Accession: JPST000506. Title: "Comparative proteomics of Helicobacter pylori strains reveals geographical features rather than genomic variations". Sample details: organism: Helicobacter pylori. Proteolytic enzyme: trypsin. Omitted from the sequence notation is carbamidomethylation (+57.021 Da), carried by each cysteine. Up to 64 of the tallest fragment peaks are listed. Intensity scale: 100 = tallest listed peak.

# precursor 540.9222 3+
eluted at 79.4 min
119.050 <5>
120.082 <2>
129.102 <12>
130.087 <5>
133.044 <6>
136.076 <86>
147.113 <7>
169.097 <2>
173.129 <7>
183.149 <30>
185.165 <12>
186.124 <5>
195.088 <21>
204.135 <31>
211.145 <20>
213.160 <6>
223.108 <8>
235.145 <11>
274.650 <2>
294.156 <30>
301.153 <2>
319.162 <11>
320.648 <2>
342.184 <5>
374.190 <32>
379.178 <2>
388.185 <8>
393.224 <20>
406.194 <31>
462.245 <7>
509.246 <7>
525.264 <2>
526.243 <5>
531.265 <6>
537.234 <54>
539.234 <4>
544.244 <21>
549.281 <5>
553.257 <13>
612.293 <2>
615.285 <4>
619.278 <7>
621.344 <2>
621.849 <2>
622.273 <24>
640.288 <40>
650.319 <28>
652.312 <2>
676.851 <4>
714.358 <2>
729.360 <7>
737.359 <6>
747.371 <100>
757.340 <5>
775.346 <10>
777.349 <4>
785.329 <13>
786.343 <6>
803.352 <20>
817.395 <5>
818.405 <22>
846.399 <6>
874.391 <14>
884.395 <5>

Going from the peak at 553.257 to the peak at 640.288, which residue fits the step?
The spacing comes out at 87.031. That corresponds to serine (S), residue mass 87.032.

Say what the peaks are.
147.113 = y1+ +K | 204.135 = y2+ +G | 319.162 = y3+ +D | 406.194 = y4+ +S | 537.234 = y5+ +M | 650.319 = y6+ +L | 747.371 = y7+ +P | 374.190 = y7++ | 818.405 = y8+ +A | 195.088 = b2+ +GH | 294.156 = b3+ +V | 393.224 = b4+ +V | 553.257 = b5+ +C | 640.288 = b6+ +S | 320.648 = b6++ | 803.352 = b7+ +Y | 874.391 = b8+ +A | 129.102 = y1-H2O+ | 130.087 = y1-NH3+ | 186.124 = y2-H2O+ | 301.153 = y3-H2O+ | 388.185 = y4-H2O+ | 729.360 = y7-H2O+ | 526.243 = y10-NH3++ | 622.273 = b6-H2O+ | 525.264 = a5+ | 612.293 = a6+ | 846.399 = a8+ | 169.097 = int(AP) | 183.149 = int(PL-CO) | 211.145 = int(PL) | 342.184 = int(PLM) | 544.244 = int(PLMSD) | 133.044 = C(cam) immonium | 136.076 = Y immonium

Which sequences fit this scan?
GHVVCSYAPLMSDGK - 0.99

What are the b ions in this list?
b2, b3, b4, b5, b6, b7 and b8.

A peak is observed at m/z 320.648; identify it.
m/z 320.648 represents b6++, namely the first 6 residues (GHVVCS), charge 2+.

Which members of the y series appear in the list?
y1, y2, y3, y4, y5, y6, y7 and y8.